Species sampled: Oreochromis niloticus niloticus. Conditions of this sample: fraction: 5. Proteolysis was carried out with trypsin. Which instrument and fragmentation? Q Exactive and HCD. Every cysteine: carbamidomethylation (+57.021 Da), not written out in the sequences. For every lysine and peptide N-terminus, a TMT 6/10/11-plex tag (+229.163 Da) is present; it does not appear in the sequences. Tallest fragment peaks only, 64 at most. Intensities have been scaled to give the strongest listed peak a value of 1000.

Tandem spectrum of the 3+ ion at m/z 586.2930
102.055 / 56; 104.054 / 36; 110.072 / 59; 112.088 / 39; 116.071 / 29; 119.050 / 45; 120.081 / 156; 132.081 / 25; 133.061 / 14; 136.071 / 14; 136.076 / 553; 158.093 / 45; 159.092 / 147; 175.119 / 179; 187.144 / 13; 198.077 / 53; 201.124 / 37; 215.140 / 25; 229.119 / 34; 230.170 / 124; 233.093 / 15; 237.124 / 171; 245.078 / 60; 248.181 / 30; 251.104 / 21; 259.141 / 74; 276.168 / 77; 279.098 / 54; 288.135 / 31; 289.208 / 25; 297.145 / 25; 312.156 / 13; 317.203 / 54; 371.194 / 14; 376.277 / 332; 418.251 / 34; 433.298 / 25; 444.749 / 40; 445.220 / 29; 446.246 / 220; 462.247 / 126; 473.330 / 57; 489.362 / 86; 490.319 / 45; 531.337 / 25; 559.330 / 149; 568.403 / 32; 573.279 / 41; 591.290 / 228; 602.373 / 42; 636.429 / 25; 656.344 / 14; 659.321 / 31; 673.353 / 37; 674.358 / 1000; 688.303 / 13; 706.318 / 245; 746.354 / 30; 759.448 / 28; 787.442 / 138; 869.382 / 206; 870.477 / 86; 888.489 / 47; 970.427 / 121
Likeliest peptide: SELDITYDEWTR - high
Chemical formula: C75[13C]4H118N17[15N]O27
Mass error: +3.0 ppm
Stretches of unproven order: none
Peak annotations:
| m/z | ion |
|---|---|
| 102.06 | Imm-E |
| 112.09 | Imm-R-17 |
| 136.08 | Imm-Y |
| 158.09 | y1-17 |
| 159.09 | Imm-W |
| 175.12 | y1 |
| 187.14 | internal-IT-28 |
| 201.12 | internal-LD-28 |
| 215.14 | internal-IT |
| 229.12 | internal-LD |
| 230.17 | intact tag |
| 245.08 | internal-DE |
| 251.10 | internal-YD-28 |
| 259.14 | y2-17 |
| 276.17 | y2 |
| 279.10 | internal-YD |
| 288.14 | internal-WT |
| 289.21 | a1 |
| 317.20 | b1 |
| 418.25 | a2 |
| 445.22 | y3-17 |
| 446.25 | b2 |
| 462.25 | y3 |
| 531.34 | a3 |
| 559.33 | b3 |
| 573.28 | y4-18 |
| 591.29 | y4 |
| 656.34 | b4-18 |
| 674.36 | b4 |
| 688.30 | y5-18 |
| 706.32 | y5 |
| 759.45 | a5 |
| 787.44 | b5 |
| 869.38 | y6 |
| 870.48 | b6-18 |
| 888.49 | b6 |
| 970.43 | y7 |